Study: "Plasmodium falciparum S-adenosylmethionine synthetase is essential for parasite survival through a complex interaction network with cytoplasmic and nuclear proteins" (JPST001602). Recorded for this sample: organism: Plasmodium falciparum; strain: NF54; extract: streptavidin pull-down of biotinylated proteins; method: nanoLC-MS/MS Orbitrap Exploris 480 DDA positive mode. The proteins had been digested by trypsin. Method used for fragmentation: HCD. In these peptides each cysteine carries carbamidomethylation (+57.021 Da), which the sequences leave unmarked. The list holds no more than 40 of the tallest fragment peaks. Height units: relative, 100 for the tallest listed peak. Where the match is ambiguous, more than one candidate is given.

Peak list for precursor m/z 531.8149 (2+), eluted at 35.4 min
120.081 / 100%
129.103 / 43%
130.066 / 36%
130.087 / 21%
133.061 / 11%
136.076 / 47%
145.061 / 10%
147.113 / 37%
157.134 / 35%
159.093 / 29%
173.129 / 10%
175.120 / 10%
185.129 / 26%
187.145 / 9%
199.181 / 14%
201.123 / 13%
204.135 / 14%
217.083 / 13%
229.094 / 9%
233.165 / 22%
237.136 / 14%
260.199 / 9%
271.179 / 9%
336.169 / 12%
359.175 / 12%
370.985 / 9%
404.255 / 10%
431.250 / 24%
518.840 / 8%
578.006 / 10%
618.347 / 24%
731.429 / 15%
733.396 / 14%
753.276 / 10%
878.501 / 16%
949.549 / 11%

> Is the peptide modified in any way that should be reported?
No.

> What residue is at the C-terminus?
Lysine (K)

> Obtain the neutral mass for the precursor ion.
Using (m/z − 1.00728) × 2, the mass is 1061.615 Da.

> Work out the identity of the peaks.
147.11: y1, 204.14: y2, 404.26: y4, 618.35: y6, 731.43: y7, 878.50: y8, 185.13: b2, 129.10: y1-18, 130.09: y1-17, 157.13: a2, 173.13: SI-28 internal, 201.12: SI internal, 120.08: F immonium

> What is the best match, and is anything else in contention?
LAFIDVSIGK
Estimated confidence: 99%